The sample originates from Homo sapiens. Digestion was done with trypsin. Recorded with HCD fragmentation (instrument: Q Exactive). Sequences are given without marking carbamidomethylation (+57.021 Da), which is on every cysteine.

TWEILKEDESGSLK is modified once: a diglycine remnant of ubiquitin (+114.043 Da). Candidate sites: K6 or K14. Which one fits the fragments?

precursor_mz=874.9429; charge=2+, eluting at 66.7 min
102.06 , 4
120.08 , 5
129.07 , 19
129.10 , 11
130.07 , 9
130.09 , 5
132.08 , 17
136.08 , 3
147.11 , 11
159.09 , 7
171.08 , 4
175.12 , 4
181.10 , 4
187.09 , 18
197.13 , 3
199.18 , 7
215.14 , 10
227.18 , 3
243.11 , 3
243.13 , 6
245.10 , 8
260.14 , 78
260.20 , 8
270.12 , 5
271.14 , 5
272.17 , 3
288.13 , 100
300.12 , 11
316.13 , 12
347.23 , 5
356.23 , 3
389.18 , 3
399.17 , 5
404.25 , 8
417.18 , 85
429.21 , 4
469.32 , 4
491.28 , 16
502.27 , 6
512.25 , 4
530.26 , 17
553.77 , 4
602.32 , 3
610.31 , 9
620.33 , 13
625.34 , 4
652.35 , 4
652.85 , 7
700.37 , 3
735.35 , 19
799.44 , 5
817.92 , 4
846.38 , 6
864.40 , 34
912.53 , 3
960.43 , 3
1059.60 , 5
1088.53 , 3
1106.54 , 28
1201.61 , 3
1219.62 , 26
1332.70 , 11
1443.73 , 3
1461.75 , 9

y5 at 491.28, y7 at 735.35 and y8 at 864.40: consistent with K6, not with K14. site: K6 | peptide: TWEILK(gg)EDESGSLK.

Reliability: 0.99
Annotated peaks: 102.06 Imm-E, 129.10 y1-18, 130.09 y1-17, 147.11 y1, 159.09 Imm-W, 199.18 internal IL-28, 215.14 internal EI-28, 227.18 internal IL, 243.13 internal EI, 260.14 a2, 260.20 y2, 270.12 b2-18, 288.13 b2, 316.13 internal WE, 347.23 y3, 356.23 internal LK(gg), 389.18 a3, 399.17 b3-18, 404.25 y4, 417.18 b3, 429.21 internal WEI, 469.32 internal ILK(gg), 491.28 y5, 502.27 a4, 512.25 b4-18, 530.26 b4, 553.77 y9^2+, 602.32 y6-18, 610.31 y10^2+, 620.33 y6, 625.34 b5-18, 735.35 y7, 846.38 y8-18, 864.40 y8, 1088.53 y9-18, 1106.54 y9, 1201.61 y10-18, 1219.62 y10, 1332.70 y11, 1443.73 y12-18, 1461.75 y12